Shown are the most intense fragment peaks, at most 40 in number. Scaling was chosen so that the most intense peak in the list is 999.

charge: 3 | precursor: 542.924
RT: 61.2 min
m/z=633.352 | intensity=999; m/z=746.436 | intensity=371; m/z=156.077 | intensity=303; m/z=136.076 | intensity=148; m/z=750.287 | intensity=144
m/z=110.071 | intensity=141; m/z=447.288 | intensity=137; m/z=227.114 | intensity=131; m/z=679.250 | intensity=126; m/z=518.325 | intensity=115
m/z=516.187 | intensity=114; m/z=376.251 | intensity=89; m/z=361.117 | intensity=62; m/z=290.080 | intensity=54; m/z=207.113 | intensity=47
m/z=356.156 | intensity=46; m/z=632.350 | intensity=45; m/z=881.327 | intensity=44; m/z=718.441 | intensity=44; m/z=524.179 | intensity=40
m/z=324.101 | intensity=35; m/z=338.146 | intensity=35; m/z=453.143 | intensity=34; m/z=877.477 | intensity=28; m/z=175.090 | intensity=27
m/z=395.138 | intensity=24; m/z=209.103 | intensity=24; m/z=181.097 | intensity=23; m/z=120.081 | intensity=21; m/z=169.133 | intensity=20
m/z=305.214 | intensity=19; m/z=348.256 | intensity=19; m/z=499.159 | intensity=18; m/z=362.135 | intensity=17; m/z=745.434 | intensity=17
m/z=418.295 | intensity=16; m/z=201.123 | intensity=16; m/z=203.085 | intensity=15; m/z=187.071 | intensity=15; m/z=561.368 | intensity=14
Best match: [TMTpro]-AAADLMAYC[Carbamidomethyl]EAH - secure, 99%
Modified residues: a TMTpro tag on the N-terminus and carbamidomethylation on C9; Elemental formula: C63[13C]7H108N16[15N]2O22S2; Calculated monoisotopic mass: 1625.7503 Da; Matched intensity: 93%; Bond coverage: 11 of 11; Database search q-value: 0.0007; Neutral mass: 1625.750 Da; Cleavage: one end was not made by the enzyme
Peak annotations:
ion	m/z
immonium H	110.071
immonium Y	136.076
y1	156.077
int(MA-CO)	175.090
int(AD)	187.071
int(MA)	203.085
y2-H2O	209.103
y2	227.114
int(C[Carbamidomethyl]E)	290.080
whole tag	305.214
int(YC[Carbamidomethyl])	324.101
y3-H2O	338.146
a1	348.256
y3	356.156
int(C[Carbamidomethyl]EA)	361.117
b1	376.251
int(AYC[Carbamidomethyl])	395.138
b2	447.288
int(YC[Carbamidomethyl]E)	453.143
y4	516.187
b3	518.325
int(AYC[Carbamidomethyl]E)	524.179
b4	633.352
y5	679.250
a5	718.441
b5	746.436
y6	750.287
b6	877.477
y7	881.327

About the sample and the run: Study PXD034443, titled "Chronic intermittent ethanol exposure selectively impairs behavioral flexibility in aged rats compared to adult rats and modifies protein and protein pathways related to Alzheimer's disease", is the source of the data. The sample is from Rattus norvegicus. Experimental condition: material: hippocampus; time: aged (70 weeks old at start); tmt mix: ethanol gavage and water gavage rats; fraction: 18. The proteins underwent trypsin digestion. Instrument = Q Exactive HF.